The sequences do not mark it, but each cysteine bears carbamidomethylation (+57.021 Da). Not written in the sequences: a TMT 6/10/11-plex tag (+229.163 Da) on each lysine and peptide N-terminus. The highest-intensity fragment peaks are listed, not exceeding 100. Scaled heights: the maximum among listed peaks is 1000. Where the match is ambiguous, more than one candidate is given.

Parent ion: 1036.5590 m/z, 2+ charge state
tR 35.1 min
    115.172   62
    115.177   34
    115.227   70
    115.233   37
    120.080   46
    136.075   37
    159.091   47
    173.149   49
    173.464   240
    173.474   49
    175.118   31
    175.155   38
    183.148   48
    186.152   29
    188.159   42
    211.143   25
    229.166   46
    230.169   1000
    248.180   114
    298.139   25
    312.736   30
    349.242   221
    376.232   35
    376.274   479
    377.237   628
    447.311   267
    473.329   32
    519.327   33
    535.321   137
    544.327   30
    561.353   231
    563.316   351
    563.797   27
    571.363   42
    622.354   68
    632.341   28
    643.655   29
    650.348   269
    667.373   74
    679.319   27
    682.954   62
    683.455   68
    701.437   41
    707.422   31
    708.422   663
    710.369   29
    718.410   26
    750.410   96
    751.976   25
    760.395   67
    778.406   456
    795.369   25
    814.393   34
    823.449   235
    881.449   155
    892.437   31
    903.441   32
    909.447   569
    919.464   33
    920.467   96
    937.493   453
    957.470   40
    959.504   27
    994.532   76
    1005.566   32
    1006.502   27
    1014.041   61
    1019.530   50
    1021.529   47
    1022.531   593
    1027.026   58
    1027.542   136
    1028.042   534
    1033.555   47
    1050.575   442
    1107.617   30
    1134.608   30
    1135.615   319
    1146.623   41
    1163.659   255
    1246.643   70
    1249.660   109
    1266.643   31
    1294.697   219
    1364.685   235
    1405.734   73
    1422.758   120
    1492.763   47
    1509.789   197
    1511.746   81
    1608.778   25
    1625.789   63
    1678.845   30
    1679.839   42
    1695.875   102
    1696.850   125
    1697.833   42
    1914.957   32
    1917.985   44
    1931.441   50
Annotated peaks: y_1+ +K 376.27, y_2+ +A 447.31, y_3+ +N 561.35, y_4+ +F 708.42, y_5+ +D 823.45, y_6+ +N 937.49, y_7+ +L 1050.58, y_8+ +L 1163.66, y_9+ +M 1294.70, y_10+ +Q 1422.76, y_11+ +S 1509.79, y_12+ +W 1695.88, b_1+ +F 377.24, b_2+ +W 563.32, b_3+ +S 650.35, b_4+ +Q 778.41, b_5+ +M 909.45, b_6+ +L 1022.53, b_7+ +L 1135.62, b_8+ +N 1249.66, b_9+ +D 1364.69, b_10+ +F 1511.75, b_11+ +N 1625.79, y_3-NH3+ 544.33, y_6-NH3+ 920.47, y_7-NH3+ 1033.56, y_8-NH3+ 1146.62, y_10-NH3+ 1405.73, y_11-NH3+ 1492.76, b_3-H2O+ 632.34, b_4-H2O+ 760.40, b_11-NH3+ 1608.78, a_1+ 349.24, a_2+ 535.32, a_3+ 622.35, a_4+ 750.41, a_5+ 881.45, a_6+ 994.53, a_7+ 1107.62, prec-H2O++ 1027.54, prec-NH3++ 1028.04, immonium F 120.08, immonium W 159.09, intact tag 230.17
Ranking:
1) FWSQMLLNDFNAK 90%
Modifications: only the fixed ones
Monoisotopic mass: 2071.0967 Da
Precursor mass error: +3.3 ppm
Backbone bonds with an ion: 12 of 12
Protein: HTH La-type RNA-binding domain-containing protein (CTHT_0009940, G0S0G5)
Location: 960-972
Observed mass: 2071.103 Da

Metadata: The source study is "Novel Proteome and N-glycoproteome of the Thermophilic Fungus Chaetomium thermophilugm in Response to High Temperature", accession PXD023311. Material from Thermochaetoides thermophila was analysed. Conditions of this sample: strain: CGMCC 3.17990; material: mycelium; medium: CCM medium; time: 3 days growth; temperature: 30, 50 and 55 °C mixed in one TMT set; fraction: 8. The digesting enzyme was trypsin. Instrument used: Q Exactive Plus. Fragmentation used: HCD.